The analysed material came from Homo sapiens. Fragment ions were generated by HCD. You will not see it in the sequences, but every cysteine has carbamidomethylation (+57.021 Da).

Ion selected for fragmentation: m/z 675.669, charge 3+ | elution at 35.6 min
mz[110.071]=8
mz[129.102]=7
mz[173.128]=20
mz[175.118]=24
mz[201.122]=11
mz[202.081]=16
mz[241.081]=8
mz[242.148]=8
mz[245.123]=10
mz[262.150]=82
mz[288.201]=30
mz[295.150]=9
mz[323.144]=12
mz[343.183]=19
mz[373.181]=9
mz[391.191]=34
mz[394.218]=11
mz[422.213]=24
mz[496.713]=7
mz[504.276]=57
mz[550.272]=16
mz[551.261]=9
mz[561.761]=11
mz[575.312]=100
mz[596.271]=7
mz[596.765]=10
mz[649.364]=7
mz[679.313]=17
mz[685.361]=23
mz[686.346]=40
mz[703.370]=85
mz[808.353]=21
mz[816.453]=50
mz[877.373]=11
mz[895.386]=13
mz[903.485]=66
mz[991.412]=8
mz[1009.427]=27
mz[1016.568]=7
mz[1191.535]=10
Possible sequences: {"GAGHVQEESNLSLQALESR": "99%"}
PTMs: none | Molecular formula: C83H137N27O32 | Explained intensity: 93% | Organism: Homo sapiens | Measured neutral mass: 2023.985 Da
Peak identities: 175.118 -> y1; 262.150 -> y2; 391.191 -> y3; 504.276 -> y4; 575.312 -> y5; 703.370 -> y6; 816.453 -> y7; 903.485 -> y8; 1016.568 -> y9; 323.144 -> b4; 422.213 -> b5; 550.272 -> b6; 679.313 -> b7; 808.353 -> b8; 895.386 -> b9; 1009.427 -> b10; 561.761 -> b11++; 245.123 -> y2-NH3; 373.181 -> y3-H2O; 685.361 -> y6-H2O; 686.346 -> y6-NH3; 343.183 -> y6-H2O++; 877.373 -> b9-H2O; 991.412 -> b10-H2O; 1191.535 -> b12-H2O; 596.271 -> b12-H2O++; 596.765 -> b12-NH3++; 295.150 -> a4; 394.218 -> a5; 173.128 -> internal-LS-CO; 201.122 -> internal-LS; 202.081 -> internal-SN; 242.148 -> internal-LQ; 110.071 -> immonium H